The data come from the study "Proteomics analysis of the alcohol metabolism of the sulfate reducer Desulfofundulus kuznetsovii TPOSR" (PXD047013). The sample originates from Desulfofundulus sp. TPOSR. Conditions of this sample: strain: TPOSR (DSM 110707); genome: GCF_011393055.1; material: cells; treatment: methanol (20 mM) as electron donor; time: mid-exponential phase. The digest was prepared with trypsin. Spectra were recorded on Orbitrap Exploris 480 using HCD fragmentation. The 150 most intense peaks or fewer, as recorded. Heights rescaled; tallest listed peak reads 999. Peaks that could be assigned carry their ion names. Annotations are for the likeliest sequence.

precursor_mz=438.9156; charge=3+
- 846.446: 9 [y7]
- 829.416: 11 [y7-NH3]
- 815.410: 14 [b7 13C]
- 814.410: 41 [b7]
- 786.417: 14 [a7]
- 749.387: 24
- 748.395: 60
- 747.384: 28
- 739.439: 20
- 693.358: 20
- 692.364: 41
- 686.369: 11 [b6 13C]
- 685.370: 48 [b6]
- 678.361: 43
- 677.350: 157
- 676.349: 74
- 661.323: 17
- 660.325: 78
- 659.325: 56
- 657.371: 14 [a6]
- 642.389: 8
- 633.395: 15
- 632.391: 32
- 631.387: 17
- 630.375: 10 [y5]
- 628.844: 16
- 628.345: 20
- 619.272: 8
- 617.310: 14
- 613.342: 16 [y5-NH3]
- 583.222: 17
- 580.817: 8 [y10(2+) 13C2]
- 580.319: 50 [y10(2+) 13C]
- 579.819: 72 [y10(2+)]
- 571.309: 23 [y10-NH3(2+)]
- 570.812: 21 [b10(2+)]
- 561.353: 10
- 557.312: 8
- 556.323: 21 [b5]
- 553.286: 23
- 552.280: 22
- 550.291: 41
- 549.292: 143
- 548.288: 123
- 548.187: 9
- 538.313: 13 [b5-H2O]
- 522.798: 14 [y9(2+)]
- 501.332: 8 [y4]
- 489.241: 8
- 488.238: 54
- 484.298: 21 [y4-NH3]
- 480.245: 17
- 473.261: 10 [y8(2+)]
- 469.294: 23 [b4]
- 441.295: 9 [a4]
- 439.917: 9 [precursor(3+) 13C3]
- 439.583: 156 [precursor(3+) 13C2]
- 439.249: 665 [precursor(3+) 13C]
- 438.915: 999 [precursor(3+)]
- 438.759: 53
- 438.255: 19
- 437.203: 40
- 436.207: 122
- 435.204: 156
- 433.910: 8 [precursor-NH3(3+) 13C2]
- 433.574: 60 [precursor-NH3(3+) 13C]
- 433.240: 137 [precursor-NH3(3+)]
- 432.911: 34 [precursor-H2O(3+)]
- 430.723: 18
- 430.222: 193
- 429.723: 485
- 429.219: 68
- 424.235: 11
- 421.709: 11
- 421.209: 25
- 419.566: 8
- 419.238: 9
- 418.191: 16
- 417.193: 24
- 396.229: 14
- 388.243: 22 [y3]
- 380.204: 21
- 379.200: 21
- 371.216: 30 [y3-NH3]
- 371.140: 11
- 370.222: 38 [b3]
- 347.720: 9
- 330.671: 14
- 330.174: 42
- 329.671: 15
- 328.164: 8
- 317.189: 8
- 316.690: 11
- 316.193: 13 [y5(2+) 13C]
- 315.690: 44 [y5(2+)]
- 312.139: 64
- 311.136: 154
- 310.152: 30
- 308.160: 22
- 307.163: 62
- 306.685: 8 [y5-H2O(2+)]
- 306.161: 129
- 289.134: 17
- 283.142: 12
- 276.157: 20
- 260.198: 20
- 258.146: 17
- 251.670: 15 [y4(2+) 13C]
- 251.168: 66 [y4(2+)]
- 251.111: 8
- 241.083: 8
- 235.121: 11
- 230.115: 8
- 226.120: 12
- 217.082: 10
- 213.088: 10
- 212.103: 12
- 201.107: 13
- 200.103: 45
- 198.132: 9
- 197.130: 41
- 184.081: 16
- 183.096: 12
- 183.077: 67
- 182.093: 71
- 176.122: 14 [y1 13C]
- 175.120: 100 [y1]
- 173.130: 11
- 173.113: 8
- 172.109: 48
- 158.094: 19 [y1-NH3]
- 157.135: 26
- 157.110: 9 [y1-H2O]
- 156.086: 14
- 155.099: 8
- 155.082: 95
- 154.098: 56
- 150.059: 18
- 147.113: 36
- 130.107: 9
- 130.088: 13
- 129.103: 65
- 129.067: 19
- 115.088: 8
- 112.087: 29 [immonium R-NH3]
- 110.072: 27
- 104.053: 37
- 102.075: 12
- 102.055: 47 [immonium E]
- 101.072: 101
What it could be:
- RNVVSEEIGRR | firm
Mass error: +6.5 ppm | Bond coverage: 9 of 10 | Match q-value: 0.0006 | Protein: Serine--tRNA ligase (serS, A0A1M6LFE2) | Protein positions: 51-61 | Precursor neutral mass: 1313.725 Da | Order not fixed by the main ion series: G9-R10